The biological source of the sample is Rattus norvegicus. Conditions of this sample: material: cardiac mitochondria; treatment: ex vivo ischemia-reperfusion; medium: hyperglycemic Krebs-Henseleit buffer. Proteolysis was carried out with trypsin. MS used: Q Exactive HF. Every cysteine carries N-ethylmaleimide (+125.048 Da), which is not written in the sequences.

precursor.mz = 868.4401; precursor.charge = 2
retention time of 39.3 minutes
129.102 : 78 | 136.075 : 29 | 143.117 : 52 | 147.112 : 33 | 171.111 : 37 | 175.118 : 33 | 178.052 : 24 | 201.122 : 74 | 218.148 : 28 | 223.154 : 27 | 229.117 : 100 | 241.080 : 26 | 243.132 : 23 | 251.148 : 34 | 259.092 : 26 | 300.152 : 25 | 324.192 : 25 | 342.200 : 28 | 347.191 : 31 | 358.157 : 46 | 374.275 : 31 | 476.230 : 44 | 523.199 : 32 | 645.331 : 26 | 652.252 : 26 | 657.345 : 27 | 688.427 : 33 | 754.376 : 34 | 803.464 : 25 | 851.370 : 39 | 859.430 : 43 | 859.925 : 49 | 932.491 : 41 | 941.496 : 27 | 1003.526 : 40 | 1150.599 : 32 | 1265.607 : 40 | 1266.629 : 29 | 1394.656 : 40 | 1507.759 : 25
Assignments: {"147.112": "y1+ +K", "374.275": "y3+ +KV", "688.427": "y6+ +GEK", "803.464": "y7+ +D", "932.491": "y8+ +E", "1003.526": "y9+ +A", "1150.599": "y10+ +F", "1265.607": "y11+ +D", "1394.656": "y12+ +E", "1507.759": "y13+ +L", "754.376": "y13++", "229.117": "b2+ +EV", "342.200": "b3+ +L", "129.102": "y1-H2O+", "324.192": "b3-H2O+", "201.122": "a2+", "859.430": "prec-H2O++", "859.925": "prec-NH3++", "243.132": "internal LE", "358.157": "internal LED"}
Best candidate: EVLEDFAEDGEKKVK
Chance of being right: 0.99
Monoisotopic mass: 1734.8676 Da; Precursor mass error: -1.1 ppm; Bond coverage: 10 of 14; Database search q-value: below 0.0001; From protein: Dynamin-like GTPase OPA1, mitochondrial (Opa1, Q2TA68); Position in protein: 912-926; Taxon: Rattus norvegicus; Neutral mass: 1734.866 Da